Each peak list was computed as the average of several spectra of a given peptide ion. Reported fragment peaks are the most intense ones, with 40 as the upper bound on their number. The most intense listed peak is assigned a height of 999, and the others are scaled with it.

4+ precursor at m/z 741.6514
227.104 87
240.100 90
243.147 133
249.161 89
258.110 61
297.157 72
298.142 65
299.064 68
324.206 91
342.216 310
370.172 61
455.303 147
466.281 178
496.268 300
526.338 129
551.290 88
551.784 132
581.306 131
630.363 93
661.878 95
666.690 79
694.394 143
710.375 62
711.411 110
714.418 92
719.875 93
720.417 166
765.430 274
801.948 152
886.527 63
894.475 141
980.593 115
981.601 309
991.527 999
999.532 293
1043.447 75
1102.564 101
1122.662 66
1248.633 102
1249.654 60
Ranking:
* GGKVIASTKPAQTTVYLEQPEAIDYKR | 0.99
Mods: none
Molecular formula: C132H215N35O42
Share of listed intensity explained: 75%
Backbone bonds with an ion: 14 of 26
Residues the ladder does not order: G1-K3, S7-T8, K9-V15, E18-Q19, Y25-R27
Matched peaks: [(227.104, "internal PE"), (240.100, "internal EQ-H2O"), (243.147, "b3"), (258.110, "internal EQ"), (297.157, "internal PAQ"), (298.142, "internal PEA"), (324.206, "b4-H2O"), (342.216, "b4"), (455.303, "b5"), (466.281, "y3"), (496.268, "y8++"), (526.338, "b6"), (551.290, "y9-H2O++"), (551.784, "y9-NH3++"), (581.306, "y4"), (661.878, "b14-H2O++"), (694.394, "y5"), (711.411, "b15-H2O++"), (714.418, "b8"), (720.417, "b15++"), (765.430, "y6"), (801.948, "b16++"), (894.475, "y7"), (991.527, "y8"), (1102.564, "y9-NH3"), (1248.633, "y10"), (1249.654, "y10 isotope")]

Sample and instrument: Source organism: Escherichia coli. Fragmented by HCD.